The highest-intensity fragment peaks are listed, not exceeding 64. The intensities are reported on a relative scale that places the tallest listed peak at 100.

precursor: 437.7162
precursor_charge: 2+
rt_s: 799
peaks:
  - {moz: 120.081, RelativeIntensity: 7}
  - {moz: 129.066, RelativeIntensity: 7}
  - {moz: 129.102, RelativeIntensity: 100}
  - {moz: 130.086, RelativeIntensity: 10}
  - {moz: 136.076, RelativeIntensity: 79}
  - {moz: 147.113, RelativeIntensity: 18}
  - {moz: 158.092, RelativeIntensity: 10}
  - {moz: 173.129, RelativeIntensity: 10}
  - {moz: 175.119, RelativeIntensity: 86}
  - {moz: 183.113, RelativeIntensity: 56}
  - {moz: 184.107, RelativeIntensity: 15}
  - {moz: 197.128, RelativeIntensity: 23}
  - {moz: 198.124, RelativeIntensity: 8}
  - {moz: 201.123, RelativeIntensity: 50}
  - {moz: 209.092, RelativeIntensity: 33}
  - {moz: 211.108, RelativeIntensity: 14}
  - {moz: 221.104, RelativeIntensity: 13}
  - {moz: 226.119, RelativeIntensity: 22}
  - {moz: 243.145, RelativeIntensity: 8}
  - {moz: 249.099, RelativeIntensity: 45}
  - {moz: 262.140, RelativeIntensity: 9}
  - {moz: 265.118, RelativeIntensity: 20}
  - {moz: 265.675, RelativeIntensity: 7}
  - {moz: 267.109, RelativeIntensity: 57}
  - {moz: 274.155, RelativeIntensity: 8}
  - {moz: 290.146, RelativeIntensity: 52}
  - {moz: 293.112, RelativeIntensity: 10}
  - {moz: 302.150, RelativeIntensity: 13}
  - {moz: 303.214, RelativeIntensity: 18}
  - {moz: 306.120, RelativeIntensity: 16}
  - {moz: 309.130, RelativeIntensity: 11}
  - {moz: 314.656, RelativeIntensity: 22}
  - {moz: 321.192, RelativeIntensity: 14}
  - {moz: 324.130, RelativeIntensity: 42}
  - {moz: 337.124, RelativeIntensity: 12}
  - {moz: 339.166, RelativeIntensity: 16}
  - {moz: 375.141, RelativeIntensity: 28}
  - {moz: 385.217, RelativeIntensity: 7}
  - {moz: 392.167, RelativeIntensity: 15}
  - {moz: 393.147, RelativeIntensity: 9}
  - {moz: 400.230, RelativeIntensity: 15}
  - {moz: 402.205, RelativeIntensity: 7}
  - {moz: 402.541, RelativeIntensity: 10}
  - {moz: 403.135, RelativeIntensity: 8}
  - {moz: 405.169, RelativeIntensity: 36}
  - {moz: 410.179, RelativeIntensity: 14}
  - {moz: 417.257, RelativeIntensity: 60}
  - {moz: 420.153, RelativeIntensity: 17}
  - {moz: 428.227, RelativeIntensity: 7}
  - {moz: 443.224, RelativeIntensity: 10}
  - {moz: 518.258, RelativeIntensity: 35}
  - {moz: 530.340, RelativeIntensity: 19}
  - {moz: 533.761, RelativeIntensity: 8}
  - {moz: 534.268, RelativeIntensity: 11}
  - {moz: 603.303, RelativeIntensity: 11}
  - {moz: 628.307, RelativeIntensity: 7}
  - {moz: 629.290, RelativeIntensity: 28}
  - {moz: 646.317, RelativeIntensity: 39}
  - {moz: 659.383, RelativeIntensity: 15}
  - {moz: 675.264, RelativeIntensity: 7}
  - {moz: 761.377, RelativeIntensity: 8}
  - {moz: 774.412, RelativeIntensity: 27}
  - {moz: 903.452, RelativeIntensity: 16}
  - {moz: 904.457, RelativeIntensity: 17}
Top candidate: EVQIDDR (99%)
Elemental formula: C35H59N11O15; Monoisotopic mass: 873.4192 Da; Error: -1.6 ppm; Bonds covered: 5 of 6; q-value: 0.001; Precursor neutral mass: 873.418 Da; Order not shown by the fragments: E1-V2
Assigned peaks: 158.092 is y1-NH3; 175.119 is y1; 201.123 is a2; 211.108 is b2-H2O; 290.146 is y2; 314.656 is y5-H2O(2+); 339.166 is b3-H2O; 405.169 is y3; 518.258 is y4; 628.307 is y5-H2O; 629.290 is y5-NH3; 646.317 is y5
Probably co-isolated: NKYEDEINKR (3+, m/z 436.89): 243.145 is b2; 303.214 is y2; 417.257 is y3; 530.340 is y4; 659.383 is y5; 774.412 is y6; 903.452 is y7

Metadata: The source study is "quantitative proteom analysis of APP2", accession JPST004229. Sample origin: Arabidopsis thaliana. Enzymatic digestion was performed using trypsin. Acquired on Orbitrap Exploris 480 with HCD.